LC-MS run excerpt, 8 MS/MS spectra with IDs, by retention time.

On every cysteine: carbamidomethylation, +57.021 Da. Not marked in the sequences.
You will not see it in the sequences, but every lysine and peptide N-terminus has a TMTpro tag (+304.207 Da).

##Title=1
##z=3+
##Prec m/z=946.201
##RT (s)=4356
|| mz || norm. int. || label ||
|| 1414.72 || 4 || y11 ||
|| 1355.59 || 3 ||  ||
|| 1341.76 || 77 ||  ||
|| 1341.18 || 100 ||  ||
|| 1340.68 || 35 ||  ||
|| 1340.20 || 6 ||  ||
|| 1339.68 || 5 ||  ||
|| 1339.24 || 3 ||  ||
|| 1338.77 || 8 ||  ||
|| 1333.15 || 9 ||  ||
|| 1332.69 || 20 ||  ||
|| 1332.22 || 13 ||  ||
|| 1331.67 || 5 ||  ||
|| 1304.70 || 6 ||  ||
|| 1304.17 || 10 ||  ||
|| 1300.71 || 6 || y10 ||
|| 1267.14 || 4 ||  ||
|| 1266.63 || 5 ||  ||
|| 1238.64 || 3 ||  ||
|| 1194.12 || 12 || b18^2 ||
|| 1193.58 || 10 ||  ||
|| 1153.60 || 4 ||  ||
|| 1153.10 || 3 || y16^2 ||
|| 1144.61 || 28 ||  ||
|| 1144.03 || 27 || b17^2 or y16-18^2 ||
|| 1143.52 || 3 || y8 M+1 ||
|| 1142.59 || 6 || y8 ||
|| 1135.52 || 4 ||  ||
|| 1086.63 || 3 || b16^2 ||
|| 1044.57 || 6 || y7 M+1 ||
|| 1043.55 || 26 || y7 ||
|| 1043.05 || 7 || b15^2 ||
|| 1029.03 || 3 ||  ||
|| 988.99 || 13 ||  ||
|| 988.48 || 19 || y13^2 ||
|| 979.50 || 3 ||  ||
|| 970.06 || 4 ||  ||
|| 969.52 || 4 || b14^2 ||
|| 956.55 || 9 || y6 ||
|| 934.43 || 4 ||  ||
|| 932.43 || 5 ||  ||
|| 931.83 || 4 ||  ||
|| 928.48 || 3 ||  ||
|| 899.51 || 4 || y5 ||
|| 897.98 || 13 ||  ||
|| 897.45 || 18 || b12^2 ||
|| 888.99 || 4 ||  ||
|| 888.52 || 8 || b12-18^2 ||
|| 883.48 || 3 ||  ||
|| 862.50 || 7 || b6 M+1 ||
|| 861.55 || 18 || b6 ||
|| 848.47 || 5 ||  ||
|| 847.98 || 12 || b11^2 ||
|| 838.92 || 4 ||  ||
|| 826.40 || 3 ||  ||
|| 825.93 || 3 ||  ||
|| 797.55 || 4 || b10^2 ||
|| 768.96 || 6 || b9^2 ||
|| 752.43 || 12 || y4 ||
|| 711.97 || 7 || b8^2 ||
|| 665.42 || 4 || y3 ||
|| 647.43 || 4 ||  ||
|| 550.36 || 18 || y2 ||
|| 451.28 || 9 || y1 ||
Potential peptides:
1. GGLTLDKENGTVSGFSDVK	0.99
Elemental formula: C106[13C]21H209N25[15N]6O40
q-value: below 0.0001

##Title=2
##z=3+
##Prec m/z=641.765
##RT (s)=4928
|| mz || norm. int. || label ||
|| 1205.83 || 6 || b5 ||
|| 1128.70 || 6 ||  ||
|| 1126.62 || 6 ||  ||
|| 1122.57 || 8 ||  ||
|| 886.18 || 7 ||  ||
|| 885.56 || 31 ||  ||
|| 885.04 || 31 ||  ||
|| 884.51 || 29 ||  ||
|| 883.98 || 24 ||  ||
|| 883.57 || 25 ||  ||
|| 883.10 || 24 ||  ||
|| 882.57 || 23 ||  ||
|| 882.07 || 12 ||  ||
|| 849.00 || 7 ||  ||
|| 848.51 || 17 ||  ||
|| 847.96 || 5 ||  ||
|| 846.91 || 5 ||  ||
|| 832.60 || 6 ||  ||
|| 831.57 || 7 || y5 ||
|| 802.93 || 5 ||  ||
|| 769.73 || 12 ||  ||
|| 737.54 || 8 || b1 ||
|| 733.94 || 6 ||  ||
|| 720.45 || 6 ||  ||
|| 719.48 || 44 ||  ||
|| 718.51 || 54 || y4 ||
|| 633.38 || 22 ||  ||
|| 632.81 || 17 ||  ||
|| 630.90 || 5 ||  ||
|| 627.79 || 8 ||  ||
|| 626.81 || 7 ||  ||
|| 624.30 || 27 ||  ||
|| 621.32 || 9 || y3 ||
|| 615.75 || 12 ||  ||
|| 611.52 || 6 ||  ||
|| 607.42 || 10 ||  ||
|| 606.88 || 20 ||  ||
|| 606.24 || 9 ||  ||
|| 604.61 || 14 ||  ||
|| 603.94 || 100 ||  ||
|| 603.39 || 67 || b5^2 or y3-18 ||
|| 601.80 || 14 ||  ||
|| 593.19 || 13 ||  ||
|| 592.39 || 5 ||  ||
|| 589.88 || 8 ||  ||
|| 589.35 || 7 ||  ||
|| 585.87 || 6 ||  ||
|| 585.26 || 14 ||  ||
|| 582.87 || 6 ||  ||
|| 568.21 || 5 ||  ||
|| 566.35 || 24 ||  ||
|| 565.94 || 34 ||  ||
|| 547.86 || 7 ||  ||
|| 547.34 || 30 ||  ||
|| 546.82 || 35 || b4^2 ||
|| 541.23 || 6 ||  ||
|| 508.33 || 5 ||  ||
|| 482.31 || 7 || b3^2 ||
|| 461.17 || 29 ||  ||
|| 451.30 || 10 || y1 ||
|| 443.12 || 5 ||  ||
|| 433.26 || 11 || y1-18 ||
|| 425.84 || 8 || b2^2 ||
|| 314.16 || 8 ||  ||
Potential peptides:
1. KILEIPGLK	0.99
Elemental formula: C72[13C]21H162N14[15N]6O21
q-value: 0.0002

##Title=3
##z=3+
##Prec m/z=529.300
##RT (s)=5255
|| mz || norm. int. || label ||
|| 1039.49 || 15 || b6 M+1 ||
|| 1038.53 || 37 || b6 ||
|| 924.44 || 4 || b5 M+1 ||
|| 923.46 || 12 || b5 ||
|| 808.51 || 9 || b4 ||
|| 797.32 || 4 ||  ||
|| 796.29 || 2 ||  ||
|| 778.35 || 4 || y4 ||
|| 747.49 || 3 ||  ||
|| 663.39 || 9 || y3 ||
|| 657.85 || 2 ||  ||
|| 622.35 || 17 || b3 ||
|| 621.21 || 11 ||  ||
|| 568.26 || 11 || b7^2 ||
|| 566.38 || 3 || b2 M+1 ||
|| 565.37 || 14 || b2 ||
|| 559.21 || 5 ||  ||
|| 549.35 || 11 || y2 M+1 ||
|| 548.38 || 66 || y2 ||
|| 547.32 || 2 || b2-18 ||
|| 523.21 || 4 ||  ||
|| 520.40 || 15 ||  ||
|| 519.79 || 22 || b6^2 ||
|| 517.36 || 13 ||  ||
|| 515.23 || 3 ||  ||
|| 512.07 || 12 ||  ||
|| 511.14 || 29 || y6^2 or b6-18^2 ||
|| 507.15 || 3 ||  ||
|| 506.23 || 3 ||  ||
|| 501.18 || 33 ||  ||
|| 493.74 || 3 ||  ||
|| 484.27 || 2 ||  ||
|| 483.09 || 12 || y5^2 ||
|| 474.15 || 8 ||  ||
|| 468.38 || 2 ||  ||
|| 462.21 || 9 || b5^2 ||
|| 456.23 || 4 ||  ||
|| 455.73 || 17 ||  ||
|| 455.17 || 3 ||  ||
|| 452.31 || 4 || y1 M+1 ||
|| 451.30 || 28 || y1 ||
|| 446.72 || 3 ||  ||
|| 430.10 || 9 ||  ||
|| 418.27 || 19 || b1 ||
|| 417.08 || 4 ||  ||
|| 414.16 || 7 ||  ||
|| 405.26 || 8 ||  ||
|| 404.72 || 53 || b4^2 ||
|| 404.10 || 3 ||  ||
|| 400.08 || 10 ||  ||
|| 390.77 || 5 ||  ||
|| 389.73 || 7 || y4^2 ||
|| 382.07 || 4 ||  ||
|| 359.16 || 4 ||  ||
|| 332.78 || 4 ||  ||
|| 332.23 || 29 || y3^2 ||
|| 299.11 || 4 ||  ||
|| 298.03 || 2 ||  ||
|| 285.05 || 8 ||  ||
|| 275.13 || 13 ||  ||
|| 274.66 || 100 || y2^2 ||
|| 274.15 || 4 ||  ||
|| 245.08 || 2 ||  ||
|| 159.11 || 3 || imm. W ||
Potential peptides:
1. LFGWDDPK	0.99
Elemental formula: C63[13C]14H114N12[15N]4O19
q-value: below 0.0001

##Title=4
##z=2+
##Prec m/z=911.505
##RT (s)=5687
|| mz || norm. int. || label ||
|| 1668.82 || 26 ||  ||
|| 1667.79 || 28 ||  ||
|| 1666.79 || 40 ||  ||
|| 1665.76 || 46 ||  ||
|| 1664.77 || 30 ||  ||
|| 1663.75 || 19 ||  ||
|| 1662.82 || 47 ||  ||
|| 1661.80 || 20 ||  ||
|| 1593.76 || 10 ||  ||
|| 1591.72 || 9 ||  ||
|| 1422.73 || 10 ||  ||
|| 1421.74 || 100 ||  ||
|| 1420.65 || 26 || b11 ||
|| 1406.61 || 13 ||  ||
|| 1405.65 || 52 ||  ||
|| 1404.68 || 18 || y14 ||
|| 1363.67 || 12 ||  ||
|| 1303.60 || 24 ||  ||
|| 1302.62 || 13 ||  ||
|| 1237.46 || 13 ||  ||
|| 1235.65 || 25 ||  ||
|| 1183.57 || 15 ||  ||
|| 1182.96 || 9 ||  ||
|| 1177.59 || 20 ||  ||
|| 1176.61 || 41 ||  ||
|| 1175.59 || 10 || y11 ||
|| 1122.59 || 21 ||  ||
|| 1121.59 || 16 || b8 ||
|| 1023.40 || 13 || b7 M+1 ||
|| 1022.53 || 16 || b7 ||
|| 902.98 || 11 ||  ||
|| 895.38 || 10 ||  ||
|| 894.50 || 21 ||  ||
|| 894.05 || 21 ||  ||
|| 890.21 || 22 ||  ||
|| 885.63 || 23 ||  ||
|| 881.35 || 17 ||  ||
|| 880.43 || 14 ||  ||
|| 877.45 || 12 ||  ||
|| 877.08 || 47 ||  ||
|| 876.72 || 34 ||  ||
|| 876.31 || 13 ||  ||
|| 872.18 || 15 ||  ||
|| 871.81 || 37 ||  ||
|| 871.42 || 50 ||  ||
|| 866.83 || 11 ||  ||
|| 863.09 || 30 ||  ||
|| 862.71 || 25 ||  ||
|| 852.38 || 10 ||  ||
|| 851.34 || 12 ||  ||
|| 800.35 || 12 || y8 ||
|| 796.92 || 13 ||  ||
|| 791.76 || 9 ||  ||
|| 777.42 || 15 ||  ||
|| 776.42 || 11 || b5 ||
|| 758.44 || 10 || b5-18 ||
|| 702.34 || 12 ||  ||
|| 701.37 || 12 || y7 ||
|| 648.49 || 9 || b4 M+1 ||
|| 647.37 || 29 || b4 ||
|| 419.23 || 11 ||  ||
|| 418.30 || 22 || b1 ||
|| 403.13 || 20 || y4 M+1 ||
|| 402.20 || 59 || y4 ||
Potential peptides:
1. LGGDEFVVLADGLGR	0.90
Elemental formula: C75[13C]7H133N19[15N]2O25
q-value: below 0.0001

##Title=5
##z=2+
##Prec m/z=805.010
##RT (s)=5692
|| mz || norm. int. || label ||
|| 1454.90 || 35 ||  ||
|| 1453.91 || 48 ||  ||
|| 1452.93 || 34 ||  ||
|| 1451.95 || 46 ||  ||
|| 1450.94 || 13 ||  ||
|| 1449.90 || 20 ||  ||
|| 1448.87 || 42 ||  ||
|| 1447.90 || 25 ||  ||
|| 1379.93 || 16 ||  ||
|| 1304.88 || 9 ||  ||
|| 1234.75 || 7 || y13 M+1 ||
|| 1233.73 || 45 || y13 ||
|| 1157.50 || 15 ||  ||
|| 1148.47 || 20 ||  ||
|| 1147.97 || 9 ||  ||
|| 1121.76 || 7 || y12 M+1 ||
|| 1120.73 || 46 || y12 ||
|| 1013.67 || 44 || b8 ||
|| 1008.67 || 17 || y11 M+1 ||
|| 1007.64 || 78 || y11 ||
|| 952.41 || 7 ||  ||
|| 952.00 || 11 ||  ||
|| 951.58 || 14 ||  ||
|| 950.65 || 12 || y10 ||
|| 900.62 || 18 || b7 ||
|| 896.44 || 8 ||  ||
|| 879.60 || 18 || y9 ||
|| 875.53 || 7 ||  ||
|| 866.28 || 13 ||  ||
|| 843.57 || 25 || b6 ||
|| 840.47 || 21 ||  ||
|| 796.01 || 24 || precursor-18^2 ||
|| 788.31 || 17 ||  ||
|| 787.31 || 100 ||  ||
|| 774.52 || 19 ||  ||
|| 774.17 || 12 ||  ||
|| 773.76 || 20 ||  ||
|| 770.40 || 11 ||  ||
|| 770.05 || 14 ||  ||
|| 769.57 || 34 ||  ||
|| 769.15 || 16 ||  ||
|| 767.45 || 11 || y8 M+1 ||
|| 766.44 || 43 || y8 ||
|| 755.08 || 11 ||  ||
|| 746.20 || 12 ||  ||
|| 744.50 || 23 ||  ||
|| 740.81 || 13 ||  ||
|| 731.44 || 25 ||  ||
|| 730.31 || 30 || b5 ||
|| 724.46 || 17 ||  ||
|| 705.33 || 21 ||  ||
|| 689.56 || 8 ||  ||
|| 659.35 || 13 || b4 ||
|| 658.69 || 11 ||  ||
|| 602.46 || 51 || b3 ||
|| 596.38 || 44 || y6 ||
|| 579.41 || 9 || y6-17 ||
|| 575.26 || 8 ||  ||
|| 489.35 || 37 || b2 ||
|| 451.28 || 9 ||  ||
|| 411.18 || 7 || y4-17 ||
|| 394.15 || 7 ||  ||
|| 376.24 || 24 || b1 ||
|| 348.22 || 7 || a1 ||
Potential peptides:
1. ALLGALGLPAGPVR	0.99
Elemental formula: C68[13C]7H130N18[15N]2O18
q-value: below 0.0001

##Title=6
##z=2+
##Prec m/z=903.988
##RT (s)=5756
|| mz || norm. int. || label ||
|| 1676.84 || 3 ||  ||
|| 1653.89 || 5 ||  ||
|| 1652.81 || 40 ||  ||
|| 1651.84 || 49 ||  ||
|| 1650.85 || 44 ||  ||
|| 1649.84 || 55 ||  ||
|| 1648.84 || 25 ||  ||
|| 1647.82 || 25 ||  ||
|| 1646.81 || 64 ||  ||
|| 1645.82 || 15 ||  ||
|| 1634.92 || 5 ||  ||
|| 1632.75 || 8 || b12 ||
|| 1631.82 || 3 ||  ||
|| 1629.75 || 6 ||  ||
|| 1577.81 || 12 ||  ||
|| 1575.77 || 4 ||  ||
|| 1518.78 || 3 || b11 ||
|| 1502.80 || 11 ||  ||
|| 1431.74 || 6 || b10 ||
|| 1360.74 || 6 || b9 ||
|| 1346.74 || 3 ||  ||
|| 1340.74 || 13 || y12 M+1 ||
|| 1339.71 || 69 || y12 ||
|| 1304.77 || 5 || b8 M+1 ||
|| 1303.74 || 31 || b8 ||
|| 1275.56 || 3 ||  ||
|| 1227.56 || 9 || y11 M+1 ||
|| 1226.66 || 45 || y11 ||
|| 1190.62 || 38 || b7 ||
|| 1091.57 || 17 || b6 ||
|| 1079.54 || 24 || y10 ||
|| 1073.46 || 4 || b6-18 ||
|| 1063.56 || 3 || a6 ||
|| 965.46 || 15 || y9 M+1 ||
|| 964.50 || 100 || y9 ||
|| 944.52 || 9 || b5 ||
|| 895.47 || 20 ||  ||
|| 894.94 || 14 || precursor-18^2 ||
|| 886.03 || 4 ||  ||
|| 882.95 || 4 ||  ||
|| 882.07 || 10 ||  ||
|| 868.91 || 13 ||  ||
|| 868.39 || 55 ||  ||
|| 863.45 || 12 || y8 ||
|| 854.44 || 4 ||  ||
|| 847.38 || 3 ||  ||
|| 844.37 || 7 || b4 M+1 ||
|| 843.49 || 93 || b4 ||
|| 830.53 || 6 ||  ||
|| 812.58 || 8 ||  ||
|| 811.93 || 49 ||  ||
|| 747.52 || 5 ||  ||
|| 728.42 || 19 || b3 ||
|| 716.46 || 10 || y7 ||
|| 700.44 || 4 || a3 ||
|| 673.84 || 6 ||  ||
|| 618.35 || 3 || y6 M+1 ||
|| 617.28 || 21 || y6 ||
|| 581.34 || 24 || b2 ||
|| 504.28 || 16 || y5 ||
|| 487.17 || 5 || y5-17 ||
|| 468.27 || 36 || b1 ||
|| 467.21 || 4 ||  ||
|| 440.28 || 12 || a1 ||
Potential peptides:
1. YLFDTFVIGASNR	0.99
Elemental formula: C78[13C]7H128N18[15N]2O23
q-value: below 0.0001

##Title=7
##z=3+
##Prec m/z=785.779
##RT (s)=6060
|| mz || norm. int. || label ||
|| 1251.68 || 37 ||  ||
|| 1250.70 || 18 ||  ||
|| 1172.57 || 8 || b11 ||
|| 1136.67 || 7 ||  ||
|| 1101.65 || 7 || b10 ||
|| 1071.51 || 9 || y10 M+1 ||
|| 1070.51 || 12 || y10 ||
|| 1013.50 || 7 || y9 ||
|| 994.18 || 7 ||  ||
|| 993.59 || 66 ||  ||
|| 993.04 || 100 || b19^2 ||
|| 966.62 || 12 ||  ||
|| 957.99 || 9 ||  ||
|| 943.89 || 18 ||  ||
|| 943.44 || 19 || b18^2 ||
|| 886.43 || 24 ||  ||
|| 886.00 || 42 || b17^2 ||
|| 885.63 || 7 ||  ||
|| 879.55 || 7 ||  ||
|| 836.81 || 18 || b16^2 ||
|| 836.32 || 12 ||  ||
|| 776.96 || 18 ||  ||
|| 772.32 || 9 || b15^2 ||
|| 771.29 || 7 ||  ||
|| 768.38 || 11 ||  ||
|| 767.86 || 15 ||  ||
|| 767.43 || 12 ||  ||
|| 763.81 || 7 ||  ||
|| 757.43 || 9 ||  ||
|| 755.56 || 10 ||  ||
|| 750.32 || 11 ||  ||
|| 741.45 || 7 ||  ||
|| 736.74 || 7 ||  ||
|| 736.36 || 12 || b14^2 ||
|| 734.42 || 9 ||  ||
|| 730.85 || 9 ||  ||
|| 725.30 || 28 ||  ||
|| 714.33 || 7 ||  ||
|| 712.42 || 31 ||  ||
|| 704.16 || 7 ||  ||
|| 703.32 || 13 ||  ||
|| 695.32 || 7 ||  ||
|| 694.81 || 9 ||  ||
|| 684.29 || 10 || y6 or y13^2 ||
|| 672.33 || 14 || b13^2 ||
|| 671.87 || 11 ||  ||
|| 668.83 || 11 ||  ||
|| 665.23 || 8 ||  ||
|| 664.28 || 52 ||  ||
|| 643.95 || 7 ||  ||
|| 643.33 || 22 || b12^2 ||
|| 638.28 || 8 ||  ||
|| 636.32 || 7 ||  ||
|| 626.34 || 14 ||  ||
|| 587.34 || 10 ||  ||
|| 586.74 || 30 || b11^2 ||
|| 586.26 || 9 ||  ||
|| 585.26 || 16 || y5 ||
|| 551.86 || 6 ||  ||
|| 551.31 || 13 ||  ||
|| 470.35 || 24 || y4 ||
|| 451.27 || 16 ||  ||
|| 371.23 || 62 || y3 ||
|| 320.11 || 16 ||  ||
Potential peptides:
1. SAGVGAAVALALGEAEVDVPVR	0.90
Elemental formula: C97[13C]7H176N26[15N]2O33
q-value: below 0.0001

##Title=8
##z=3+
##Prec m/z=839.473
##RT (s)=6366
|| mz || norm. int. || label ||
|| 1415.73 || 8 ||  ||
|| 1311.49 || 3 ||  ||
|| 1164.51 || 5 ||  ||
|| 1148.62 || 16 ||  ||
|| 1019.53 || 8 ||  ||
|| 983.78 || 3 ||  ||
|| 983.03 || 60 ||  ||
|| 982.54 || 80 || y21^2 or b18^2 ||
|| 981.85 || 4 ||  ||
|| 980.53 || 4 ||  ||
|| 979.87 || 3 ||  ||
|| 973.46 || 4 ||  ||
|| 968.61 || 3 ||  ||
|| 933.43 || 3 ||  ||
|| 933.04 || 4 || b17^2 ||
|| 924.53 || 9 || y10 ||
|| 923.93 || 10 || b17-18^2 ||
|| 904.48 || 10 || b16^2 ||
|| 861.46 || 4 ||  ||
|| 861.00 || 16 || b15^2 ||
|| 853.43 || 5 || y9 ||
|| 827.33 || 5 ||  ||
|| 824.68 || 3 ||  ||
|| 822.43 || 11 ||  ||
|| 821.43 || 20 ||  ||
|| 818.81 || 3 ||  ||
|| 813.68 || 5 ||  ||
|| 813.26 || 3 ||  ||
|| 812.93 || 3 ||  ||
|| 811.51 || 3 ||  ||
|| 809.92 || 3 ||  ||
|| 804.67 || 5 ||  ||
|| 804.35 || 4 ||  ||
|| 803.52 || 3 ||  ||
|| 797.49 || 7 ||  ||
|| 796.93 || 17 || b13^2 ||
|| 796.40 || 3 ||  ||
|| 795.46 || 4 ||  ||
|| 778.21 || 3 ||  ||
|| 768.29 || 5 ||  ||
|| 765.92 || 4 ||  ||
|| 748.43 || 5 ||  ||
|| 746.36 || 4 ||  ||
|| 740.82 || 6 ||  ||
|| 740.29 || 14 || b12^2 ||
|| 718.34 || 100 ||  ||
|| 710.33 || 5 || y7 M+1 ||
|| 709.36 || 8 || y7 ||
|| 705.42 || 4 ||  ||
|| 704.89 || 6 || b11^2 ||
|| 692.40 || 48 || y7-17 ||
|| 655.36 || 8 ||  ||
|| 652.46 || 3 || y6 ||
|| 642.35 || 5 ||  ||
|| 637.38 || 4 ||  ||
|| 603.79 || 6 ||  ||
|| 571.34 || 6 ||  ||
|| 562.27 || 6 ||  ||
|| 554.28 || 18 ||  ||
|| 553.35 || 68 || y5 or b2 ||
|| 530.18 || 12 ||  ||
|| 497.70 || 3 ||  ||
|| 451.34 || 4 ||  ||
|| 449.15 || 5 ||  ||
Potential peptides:
1. FTDTGAVELAVALAGSGVPPAIR	0.90
Elemental formula: C107[13C]7H187N27[15N]2O34
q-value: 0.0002

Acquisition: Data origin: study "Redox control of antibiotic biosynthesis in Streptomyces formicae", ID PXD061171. The sample originates from Streptomyces formicae. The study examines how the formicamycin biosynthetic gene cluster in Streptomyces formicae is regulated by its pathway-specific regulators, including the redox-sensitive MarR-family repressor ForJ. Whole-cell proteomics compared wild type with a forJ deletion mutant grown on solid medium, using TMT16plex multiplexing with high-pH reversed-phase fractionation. Experimental condition: material: whole-cell biomass; medium: SFM agar; time: 5 days growth. The sample was digested using trypsin. MS instrument: Orbitrap Eclipse | fragmentation: CID. Fragment m/z values are accurate only to about 0.5.